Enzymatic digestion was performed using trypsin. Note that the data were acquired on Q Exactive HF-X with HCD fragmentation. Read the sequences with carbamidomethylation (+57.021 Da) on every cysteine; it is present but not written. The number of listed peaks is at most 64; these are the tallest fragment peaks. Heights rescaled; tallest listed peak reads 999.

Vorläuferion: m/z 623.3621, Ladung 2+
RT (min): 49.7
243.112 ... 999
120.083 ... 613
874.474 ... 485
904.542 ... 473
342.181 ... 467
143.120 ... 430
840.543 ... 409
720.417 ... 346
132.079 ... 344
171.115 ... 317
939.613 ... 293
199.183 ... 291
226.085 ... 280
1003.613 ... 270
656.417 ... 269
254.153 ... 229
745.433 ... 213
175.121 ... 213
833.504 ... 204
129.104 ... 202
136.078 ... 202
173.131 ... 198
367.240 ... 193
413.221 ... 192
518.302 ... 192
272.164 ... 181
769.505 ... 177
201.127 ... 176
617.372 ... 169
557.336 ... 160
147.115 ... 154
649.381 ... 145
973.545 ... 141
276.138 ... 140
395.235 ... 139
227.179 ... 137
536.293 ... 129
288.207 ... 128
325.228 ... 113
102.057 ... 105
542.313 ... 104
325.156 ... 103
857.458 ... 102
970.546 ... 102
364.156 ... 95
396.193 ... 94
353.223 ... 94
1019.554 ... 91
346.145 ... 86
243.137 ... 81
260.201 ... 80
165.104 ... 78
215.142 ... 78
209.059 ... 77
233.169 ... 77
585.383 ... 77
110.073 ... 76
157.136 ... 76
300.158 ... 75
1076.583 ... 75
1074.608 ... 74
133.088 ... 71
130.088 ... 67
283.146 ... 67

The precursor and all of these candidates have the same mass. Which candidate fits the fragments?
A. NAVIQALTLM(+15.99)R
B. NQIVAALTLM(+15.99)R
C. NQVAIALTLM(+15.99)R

C
Matched ions (b and y): 4 for A, 6 for B and 10 for C.

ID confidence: 0.99
Assignments: 243.112 b2 | 904.542 y8 | 342.181 b3 | 840.543 y8-CH4SO | 720.417 y6 | 939.613 y9-CH4SO | 226.085 b2-NH3 | 1003.613 y9 | 656.417 y6-CH4SO | 175.121 y1 | 833.504 y7 | 413.221 b4 | 769.505 y7-CH4SO | 557.336 y10-H2O++ | 649.381 y5 | 536.293 y4 | 325.156 b3-NH3 | 396.193 b4-NH3 | 585.383 y5-CH4SO
Probable second peptide in the scan: GLTVEQVTELR/2 at m/z 622.85, with 171.115 b2 | 272.164 b3 | 288.207 y2 | 518.302 y4 | 617.372 y5 | 745.433 y6 | 874.474 y7 | 973.545 y8